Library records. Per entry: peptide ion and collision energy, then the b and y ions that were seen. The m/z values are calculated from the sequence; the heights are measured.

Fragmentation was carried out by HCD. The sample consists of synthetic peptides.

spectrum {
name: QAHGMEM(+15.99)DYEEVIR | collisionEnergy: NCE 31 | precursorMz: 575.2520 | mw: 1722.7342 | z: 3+
175.12   237 [y1]
288.20   151 [y2]
327.64   20 [b6++]
337.16   45 [b3]
387.27   235 [y3]
401.15   64 [b7++]
458.67   176 [b8++]
516.31   687 [y4]
525.22   72 [b5]
604.72   15 [b10++]
645.36   999 [y5]
654.27   180 [b6]
801.30   46 [b7]
808.42   241 [y6]
916.33   238 [b8]
923.45   233 [y7]
1079.39   18 [b9]
}

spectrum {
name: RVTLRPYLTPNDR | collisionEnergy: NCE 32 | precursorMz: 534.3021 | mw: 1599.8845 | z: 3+
175.12   999 [y1]
251.12   66 [y4++]
256.18   25 [b2]
290.15   27 [y2]
301.65   39 [y5++]
313.71   634 [b5++]
357.22   47 [b3]
362.23   10 [b6++]
404.19   10 [y3]
443.77   48 [b7++]
470.31   81 [b4]
488.25   77 [y8++]
500.31   121 [b8++]
501.24   298 [y4]
550.83   407 [b9++]
566.30   9 [y9++]
602.29   214 [y5]
622.84   30 [y10++]
626.41   23 [b5]
656.38   134 [b11++]
673.36   190 [y11++]
713.89   936 [b12++]
715.37   144 [y6]
722.90   390 [y12++]
878.44   31 [y7]
975.49   194 [y8]
}

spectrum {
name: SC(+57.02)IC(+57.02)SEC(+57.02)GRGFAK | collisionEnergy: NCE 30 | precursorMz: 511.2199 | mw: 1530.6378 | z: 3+
147.11   216 [y1]
183.11   28 [y3++]
218.15   70 [y2]
248.07   575 [b2]
398.20   55 [y7++]
462.72   41 [y8++]
506.24   278 [y9++]
586.25   999 [y10++]
642.79   974 [y11++]
722.81   53 [y12++]
795.39   46 [y7]
924.44   91 [y8]
1011.47   176 [y9]
1171.50   53 [y10]
1314.50   32 [b11]
}